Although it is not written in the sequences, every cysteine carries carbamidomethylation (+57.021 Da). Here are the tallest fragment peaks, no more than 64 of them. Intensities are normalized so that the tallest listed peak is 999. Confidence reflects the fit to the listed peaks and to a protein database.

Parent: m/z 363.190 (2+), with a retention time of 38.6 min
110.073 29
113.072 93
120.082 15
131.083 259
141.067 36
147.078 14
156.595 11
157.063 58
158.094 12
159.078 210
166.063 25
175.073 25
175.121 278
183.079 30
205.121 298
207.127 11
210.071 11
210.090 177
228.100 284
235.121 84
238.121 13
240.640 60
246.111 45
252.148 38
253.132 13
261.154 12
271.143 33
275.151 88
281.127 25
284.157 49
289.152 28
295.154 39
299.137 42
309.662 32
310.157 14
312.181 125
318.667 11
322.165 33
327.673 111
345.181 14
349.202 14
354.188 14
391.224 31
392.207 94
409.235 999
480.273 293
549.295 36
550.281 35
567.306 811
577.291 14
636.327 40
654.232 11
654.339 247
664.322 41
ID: ASSAPHR, high, 99%
Modified residues: none
Taxon: Homo sapiens
Neutral mass: 724.365 Da
Fragment matches:
110.073 29 imm. H
113.072 93 none
120.082 15 none
131.083 259 a2
141.067 36 b2-H2O
147.078 14 SS-CO internal
156.595 11 none
157.063 58 SS-H2O internal
158.094 12 y1-NH3
159.078 210 b2
166.063 25 none
175.073 25 SS internal
175.121 278 y1
183.079 30 none
205.121 298 none
207.127 11 PH-CO internal
210.071 11 none
210.090 177 none
228.100 284 b3-H2O
235.121 84 PH internal
238.121 13 none
240.640 60 y4++
246.111 45 b3
252.148 38 none
253.132 13 none
261.154 12 none
271.143 33 none
275.151 88 y5-H2O++
281.127 25 none
284.157 49 y5++
289.152 28 none
295.154 39 y2-NH3
299.137 42 b4-H2O
309.662 32 none
310.157 14 none
312.181 125 y2
318.667 11 y6-H2O++
322.165 33 none
327.673 111 y6++
345.181 14 none
349.202 14 none
354.188 14 prec-H2O++
391.224 31 y3-H2O
392.207 94 y3-NH3
409.235 999 y3
480.273 293 y4
549.295 36 y5-H2O
550.281 35 y5-NH3
567.306 811 y5
577.291 14 none
636.327 40 y6-H2O
654.232 11 none
654.339 247 y6
664.322 41 none

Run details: Source organism: Homo sapiens. MS/MS fragmentation: HCD.